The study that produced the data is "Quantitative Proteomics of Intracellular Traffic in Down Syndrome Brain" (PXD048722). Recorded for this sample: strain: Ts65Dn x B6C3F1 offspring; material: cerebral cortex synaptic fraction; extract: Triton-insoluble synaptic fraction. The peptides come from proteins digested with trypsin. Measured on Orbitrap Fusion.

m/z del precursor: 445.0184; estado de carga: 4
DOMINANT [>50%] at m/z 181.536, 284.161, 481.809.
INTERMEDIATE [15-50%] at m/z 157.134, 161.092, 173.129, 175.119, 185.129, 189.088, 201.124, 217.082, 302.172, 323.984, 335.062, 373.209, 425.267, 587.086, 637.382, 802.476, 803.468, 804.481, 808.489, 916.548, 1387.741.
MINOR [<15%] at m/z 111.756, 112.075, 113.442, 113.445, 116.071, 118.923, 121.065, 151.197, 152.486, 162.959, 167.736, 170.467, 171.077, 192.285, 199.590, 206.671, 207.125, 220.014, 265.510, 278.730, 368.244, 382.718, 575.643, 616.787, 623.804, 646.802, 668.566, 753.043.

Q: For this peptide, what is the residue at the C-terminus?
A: R (arginine).

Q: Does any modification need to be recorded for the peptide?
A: Modified: yes (a TMTpro tag on K12).

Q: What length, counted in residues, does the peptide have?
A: 13 residues long.

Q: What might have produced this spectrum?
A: TSIAIDTIINQK[+304.2071]R
Posterior probability: 99%

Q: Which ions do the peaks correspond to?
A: 161.092 is a2 | 171.077 is b2-18 | 175.119 is y1 | 189.088 is b2 | 284.161 is b3-18 | 302.172 is b3 | 368.244 is y3^2 | 373.209 is b4 | 425.267 is y4^2 | 481.809 is y5^2 | 637.382 is y8-18^2

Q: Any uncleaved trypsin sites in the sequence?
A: missed=1; after K12.

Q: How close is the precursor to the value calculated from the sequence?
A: Computed m/z 445.0180, giving +0.8 ppm error.